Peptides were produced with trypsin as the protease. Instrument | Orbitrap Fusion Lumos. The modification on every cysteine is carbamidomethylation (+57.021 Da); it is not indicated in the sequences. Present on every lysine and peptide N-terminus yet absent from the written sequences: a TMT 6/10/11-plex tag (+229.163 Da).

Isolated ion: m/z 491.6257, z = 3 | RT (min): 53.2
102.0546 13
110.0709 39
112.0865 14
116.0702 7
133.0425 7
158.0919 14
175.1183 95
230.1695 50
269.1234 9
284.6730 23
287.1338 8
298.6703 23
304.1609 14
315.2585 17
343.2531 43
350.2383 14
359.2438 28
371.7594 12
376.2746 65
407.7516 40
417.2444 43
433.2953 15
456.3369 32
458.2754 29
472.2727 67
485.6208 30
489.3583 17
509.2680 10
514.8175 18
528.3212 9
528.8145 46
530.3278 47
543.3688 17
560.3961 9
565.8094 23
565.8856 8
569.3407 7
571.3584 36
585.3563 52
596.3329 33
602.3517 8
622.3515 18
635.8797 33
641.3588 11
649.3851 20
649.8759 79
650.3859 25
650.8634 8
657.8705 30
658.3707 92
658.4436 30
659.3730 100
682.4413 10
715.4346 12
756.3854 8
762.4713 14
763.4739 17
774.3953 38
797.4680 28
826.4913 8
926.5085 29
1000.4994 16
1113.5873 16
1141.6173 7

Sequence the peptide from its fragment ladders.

Precursor record: m/z 491.6257 | charge 3+ | neutral mass 1471.855 Da.

The y ladder begins at 19.018 (water plus a proton) and is read from the C-terminus:
y1 175.1183: +156.1005 = R
y2 304.1609: +129.0426 = E
y3 417.2444: +113.0835 = L/I
y4 530.3278: +113.0834 = L/I
y5 659.3730: +129.0452 = E
y6 774.3953: +115.0223 = D
Subtracting the last y ion from MH+: 698.47 = a gap that this step does not resolve

The b series goes from the N-terminus, and its starting value is a proton (1.007):
b1 343.2531: +342.2458 = L/I with the terminal +229.16
b2 456.3369: +113.0838 = L/I
b3 543.3688: +87.0319 = S

Joining the ladders at b 543.3688 and y 774.3953: 156.11 = R

The peptide that matches is IISRDEILER, with a calculated mass of 1471.856 Da. These steps cannot tell L from I.

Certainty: 99%
Interpreted peaks: 102.0546 is imm E, 112.0865 is imm R-NH3, 158.0919 is y1-NH3, 175.1183 is y1, 230.1695 is cleaved tag, 287.1338 is y2-NH3, 304.1609 is y2, 315.2585 is a1, 343.2531 is b1, 350.2383 is b4^2, 407.7516 is b5^2, 417.2444 is y3, 456.3369 is b2, 472.2727 is b6^2, 485.6208 is p-H2O^3, 509.2680 is y8^2, 528.8145 is b7^2, 530.3278 is y4, 543.3688 is b3, 565.8094 is y9^2, 585.3563 is b8^2, 641.3588 is y5-H2O, 649.8759 is b9^2, 659.3730 is y5, 682.4413 is b4-NH3, 756.3854 is y6-H2O, 774.3953 is y6, 797.4680 is b5-NH3, 926.5085 is b6-NH3, 1000.4994 is y8-NH3, 1113.5873 is y9-NH3